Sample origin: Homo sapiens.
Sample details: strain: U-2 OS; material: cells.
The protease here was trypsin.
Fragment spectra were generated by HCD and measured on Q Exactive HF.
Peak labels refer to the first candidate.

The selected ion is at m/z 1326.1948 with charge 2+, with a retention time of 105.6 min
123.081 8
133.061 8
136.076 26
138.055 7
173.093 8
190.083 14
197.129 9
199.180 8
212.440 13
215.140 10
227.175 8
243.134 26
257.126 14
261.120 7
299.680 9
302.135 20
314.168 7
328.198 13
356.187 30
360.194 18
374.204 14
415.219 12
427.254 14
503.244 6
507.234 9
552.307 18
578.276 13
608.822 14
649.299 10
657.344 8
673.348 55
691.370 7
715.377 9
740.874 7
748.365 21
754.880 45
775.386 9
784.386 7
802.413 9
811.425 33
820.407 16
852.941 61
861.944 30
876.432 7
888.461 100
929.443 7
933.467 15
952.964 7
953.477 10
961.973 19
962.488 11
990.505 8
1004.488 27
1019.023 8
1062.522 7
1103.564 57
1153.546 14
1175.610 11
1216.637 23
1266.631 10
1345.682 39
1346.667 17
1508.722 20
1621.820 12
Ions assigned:
| m/z | ion |
|---|---|
| 133.061 | y_1+ +N |
| 190.083 | y_2+ +G |
| 261.120 | y_3+ +A |
| 374.204 | y_4+ +L |
| 503.244 | y_5+ +E |
| 356.187 | b_5+ |
| 552.307 | b_7+ +PV |
| 715.377 | b_8+ +Y |
| 933.467 | b_10+ +M[Oxidation]A |
| 1004.488 | b_11+ +A |
| 1103.564 | b_12+ +V |
| 1216.637 | b_13+ +L |
| 1345.682 | b_14+ +E |
| 1508.722 | b_15+ +Y |
| 1621.820 | b_16+ +L |
| 328.198 | a_5+ |
| 257.126 | internal GAGA |
| 302.135 | internal TAE |
| 314.168 | internal AEI |
| 360.194 | internal PVY |
| 415.219 | internal LTAE |
| 427.254 | internal AEIL |
| 649.299 | internal PVYM[Oxidation]AA |
| 136.076 | Imm-Y |
Peptide call: VGAGAPVYM[Oxidation]AAVLEYLTAEILELAGN (almost certain)
Mods: oxidation on M9; Calculated monoisotopic mass: 2650.3564 Da; Matched intensity: 39%; Cleavages seen: 15 of 25; Measured neutral mass: 2650.375 Da